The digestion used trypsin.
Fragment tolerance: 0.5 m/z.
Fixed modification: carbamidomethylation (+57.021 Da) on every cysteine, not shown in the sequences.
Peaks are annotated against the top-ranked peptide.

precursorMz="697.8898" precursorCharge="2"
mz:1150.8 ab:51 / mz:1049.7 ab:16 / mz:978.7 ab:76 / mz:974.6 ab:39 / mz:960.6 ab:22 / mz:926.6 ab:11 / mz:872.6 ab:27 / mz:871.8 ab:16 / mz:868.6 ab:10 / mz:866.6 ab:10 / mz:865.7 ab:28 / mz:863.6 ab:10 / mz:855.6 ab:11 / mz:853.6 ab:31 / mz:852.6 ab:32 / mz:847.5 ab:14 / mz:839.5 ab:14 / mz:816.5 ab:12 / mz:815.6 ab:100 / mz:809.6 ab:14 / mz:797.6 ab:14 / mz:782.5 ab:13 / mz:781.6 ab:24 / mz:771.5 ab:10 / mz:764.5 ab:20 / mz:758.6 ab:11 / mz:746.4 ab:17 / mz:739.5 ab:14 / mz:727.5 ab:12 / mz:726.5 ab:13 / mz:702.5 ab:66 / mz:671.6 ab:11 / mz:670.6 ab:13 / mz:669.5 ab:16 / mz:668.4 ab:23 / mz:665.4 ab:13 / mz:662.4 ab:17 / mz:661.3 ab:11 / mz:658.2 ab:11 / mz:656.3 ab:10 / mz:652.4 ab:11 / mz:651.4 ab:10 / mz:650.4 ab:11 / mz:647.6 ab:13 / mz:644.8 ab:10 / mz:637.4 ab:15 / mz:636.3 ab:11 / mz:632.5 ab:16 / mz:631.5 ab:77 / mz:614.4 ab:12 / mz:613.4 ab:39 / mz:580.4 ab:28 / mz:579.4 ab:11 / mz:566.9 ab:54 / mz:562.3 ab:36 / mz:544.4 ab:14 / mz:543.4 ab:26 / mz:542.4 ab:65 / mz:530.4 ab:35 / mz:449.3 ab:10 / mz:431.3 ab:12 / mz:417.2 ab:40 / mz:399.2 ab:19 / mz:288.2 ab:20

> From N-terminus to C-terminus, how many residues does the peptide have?
The peptide has 12 residues.

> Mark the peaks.
288.2 (y2+) | 530.4 (y4+) | 631.5 (y5+) | 702.5 (y6+) | 815.6 (y7+) | 978.7 (y8+) | 1049.7 (y9+) | 1150.8 (y10+) | 580.4 (b5+) | 764.5 (b7+) | 613.4 (y5-H2O+) | 797.6 (y7-H2O+) | 399.2 (b4-H2O+) | 562.3 (b5-H2O+) | 746.4 (b7-H2O+) | 847.5 (b8-H2O+) | 960.6 (b9-H2O+) | 417.2 (y3+ or b4+) | 632.5 (y5+ isotope) | 816.5 (y7+ isotope)

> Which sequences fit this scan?
- LMTAYIATLEIR 99%

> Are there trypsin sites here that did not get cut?
The peptide contains none.

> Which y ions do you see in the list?
y2, y4, y5, y6, y7, y8, y9 and y10.